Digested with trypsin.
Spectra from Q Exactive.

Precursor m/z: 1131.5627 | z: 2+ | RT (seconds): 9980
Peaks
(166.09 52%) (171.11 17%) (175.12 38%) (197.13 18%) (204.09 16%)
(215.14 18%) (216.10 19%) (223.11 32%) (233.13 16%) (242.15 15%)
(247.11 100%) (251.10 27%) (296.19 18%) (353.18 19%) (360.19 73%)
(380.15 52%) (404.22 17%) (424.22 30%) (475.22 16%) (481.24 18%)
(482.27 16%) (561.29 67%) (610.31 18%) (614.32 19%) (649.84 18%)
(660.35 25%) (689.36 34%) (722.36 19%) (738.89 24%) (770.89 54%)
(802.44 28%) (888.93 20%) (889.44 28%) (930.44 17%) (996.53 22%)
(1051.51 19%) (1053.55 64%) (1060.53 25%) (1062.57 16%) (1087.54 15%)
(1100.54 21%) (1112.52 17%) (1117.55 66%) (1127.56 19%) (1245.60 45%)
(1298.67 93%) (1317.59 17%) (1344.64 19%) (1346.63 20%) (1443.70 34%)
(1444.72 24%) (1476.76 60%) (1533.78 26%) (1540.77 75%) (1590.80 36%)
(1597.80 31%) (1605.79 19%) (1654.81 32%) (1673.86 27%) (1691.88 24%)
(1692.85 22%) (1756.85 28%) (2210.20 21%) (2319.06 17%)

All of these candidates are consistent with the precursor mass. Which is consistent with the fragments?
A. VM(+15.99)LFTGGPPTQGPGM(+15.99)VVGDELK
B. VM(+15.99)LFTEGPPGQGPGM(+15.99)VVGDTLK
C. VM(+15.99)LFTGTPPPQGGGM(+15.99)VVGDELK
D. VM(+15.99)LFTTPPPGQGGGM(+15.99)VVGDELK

Option A.

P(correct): 99%
Ion assignments: y(5) 561.29 | y(6) 660.35 | y(10) 1060.53 | y(11) 1117.55 | y(12) 1245.60 | y(14) 1443.70 | y(15) 1540.77 | y(15)^2 770.89 | y(16) 1597.80 | y(17) 1654.81 | b(2) 247.11 | b(3) 360.19 | b(7) 722.36 | y(8)-17 889.44 | y(11)-17 1100.54 | y(15)-64 1476.76 | b(3)-64 296.19 | b(11)-18 1127.56 | TGG internal 216.10 | GPPT internal 353.18 | PPTQ internal 424.22 | PPTQG internal 481.24